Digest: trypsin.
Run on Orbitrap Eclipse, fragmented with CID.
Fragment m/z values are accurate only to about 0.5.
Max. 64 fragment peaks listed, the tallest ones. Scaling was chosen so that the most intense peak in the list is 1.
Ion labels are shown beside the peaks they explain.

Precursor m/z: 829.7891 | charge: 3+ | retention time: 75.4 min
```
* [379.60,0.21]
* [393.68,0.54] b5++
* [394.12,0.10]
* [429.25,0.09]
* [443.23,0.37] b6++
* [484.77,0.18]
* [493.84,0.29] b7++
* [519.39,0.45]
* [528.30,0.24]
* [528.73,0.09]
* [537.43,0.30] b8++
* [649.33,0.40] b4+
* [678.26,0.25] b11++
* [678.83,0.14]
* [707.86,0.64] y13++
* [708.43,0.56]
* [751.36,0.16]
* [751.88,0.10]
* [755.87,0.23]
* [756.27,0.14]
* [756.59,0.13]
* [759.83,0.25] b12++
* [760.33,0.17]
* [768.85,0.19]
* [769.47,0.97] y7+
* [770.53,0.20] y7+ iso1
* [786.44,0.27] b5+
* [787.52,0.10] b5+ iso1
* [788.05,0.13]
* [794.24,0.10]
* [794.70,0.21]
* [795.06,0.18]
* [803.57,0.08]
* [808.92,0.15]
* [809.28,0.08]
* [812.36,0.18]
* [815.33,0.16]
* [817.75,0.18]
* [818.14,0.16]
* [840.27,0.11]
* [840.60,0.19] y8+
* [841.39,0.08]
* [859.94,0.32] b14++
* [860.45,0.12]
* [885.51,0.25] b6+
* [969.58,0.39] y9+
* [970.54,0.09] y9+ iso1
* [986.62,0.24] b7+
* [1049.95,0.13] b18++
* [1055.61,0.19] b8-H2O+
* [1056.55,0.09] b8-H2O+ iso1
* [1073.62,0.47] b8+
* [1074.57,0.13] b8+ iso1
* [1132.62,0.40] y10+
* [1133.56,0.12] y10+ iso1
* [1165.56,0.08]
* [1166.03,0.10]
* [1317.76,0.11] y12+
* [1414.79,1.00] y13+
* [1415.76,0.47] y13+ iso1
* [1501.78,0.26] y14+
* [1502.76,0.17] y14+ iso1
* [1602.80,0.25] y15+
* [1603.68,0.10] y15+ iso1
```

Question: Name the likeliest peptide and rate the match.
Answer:
1. [TMTpro]-SLSGHVTSPGQYEAPLGITLR [99%]

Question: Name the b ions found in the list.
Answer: b4, b5, b6, b7, b8, b11, b12, b14 and b18.

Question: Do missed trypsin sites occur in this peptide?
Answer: None were missed.

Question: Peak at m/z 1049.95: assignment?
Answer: The identity of the m/z 1049.95 peak is b18++: the first 18 residues (SLSGHVTSPGQYEAPLGI), charge 2+.

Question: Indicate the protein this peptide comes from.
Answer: NADH-quinone oxidoreductase subunit F (KY5_4712, A0A291QD61), residues 256 to 276.